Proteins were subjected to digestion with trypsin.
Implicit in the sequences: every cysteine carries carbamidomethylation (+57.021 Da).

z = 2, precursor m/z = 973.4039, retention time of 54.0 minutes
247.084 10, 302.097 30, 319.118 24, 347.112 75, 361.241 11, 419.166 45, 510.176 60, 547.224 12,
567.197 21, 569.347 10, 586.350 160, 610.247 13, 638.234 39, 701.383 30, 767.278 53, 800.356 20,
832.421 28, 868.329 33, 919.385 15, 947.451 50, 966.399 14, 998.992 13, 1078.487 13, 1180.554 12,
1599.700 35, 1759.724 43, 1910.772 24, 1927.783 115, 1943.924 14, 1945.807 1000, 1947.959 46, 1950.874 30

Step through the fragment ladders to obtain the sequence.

The precursor is at m/z 973.4039, its charge is 2+, and its neutral mass is 1944.793 Da.

y series, read from the C-terminus, starting from water plus a proton (19.018):
y 361.241: +342.223 = an unresolved gap
y 586.350: +225.109 = a gap (could be P + Q, in either order)
y 701.383: +115.033 = D
y 832.421: +131.038 = M
y 947.451: +115.030 = D
y 1078.487: +131.036 = M
y 1599.700: +521.213 = an unresolved gap
y 1759.724: +160.024 = C(+57.02)
Step from the last y ion to MH+: 186.08 = W

With a proton (1.007) as the starting point, the b ladder from the N-terminus reads:
b2 347.112: +346.105 = a gap (could be C(+57.02) + W, in either order)
b3 510.176: +163.064 = Y
b4 567.197: +57.021 = G
b5 638.234: +71.037 = A
b6 767.278: +129.044 = E
b7 868.329: +101.051 = T

Result: WCYGAETMDMD{225.109}{342.223}, incomplete where a mass is shown.

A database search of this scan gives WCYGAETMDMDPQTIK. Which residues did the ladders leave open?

225.109: PQ, 225.111 by calculation
342.223: TIK, 342.227 by calculation
The peptide's calculated mass is 1944.806 Da.

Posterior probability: 99%
Annotation: 361.241 [y3 +TIK], 586.350 [y5 +PQ], 701.383 [y6 +D], 832.421 [y7 +M], 947.451 [y8 +D], 1078.487 [y9 +M], 1599.700 [y14], 800.356 [y14(2+)], 1759.724 [y15 +C], 347.112 [b2 +WC], 510.176 [b3 +Y], 567.197 [b4 +G], 638.234 [b5 +A], 767.278 [b6 +E], 868.329 [b7 +T], 319.118 [a2], 1945.807 [prec]